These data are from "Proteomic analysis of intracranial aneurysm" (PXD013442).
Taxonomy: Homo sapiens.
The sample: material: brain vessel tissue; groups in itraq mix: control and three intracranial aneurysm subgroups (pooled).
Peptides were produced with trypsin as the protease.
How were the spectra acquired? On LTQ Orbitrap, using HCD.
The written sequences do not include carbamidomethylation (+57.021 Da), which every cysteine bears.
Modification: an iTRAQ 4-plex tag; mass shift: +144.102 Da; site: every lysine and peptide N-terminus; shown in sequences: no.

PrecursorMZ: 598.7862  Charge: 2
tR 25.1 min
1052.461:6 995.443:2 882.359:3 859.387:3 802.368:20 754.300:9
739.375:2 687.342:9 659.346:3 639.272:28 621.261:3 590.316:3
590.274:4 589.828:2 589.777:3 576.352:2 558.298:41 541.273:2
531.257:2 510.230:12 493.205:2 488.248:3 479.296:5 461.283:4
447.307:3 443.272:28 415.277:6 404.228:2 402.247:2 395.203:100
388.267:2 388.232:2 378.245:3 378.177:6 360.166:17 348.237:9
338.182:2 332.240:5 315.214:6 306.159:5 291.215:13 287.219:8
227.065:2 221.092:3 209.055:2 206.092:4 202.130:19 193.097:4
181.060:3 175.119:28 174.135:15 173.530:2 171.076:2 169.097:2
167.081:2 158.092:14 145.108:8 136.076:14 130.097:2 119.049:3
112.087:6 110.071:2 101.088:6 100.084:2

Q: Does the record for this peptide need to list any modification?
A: Nope.

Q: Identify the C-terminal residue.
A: That is arginine (R).

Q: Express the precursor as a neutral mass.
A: 1195.558 Da, calculated as (m/z − 1.00728) × 2.

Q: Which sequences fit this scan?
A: GLQDEDGYR
Confidence in the match: 0.99

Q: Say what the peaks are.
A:
m/z 175.119: y(1)
m/z 338.182: y(2)
m/z 395.203: y(3)
m/z 510.230: y(4)
m/z 639.272: y(5)
m/z 754.300: y(6)
m/z 882.359: y(7)
m/z 995.443: y(8)
m/z 202.130: b(1)
m/z 315.214: b(2)
m/z 443.272: b(3)
m/z 558.298: b(4)
m/z 687.342: b(5)
m/z 802.368: b(6)
m/z 859.387: b(7)
m/z 158.092: y(1)-NH3
m/z 378.177: y(3)-NH3
m/z 493.205: y(4)-NH3
m/z 621.261: y(5)-H2O
m/z 541.273: b(4)-NH3
m/z 174.135: a(1)
m/z 287.219: a(2)
m/z 415.277: a(3)
m/z 659.346: a(5)
m/z 589.777: precursor-H2O++
m/z 590.274: precursor-NH3++
m/z 193.097: int GY-CO
m/z 221.092: int GY
m/z 112.087: Imm-R-NH3
m/z 136.076: Imm-Y
m/z 145.108: tag ion